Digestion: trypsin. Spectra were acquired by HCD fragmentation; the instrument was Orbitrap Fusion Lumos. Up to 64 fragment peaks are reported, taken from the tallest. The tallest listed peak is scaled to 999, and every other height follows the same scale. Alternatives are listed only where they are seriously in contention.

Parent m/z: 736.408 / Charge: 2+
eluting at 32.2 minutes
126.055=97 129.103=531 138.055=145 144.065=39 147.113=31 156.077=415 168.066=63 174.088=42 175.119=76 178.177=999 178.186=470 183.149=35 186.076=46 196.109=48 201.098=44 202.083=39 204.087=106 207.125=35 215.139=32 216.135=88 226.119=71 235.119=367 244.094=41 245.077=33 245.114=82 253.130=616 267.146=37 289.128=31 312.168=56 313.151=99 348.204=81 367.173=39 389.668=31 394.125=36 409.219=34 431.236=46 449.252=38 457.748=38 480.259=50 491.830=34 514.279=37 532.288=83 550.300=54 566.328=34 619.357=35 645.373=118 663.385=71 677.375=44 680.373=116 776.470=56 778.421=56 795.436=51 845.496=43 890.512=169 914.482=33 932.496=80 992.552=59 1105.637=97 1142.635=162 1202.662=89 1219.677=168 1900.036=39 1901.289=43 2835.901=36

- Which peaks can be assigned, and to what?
  y1 (156.077), y2 (253.130), y3 (367.173), y4 (480.259), y7 (795.436), y8 (932.496), y10 (1142.635), b2 (202.083), b6 (677.375), b7 (778.421), b9 (992.552), b10 (1105.637), b11 (1219.677), y2-H2O (235.119), y8-H2O (914.482), y8-H2O²⁺ (457.748), b3-H2O (312.168), b3-NH3 (313.151), b4-H2O (409.219), b8-H2O²⁺ (431.236), b11-NH3 (1202.662), a2 (174.088), PIH internal (348.204), PIHT internal (449.252), PIHTT internal (550.300), PIHTTI internal (663.385)

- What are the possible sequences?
  NSKPIHTTILNPH
Probability: 99%
Competing matches: none in contention

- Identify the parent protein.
  Calcium/calmodulin-dependent protein kinase type II subunit beta (CAMK2B, Q13554, Homo sapiens), residues 594 to 606 (other genes whose proteins hold it: 8).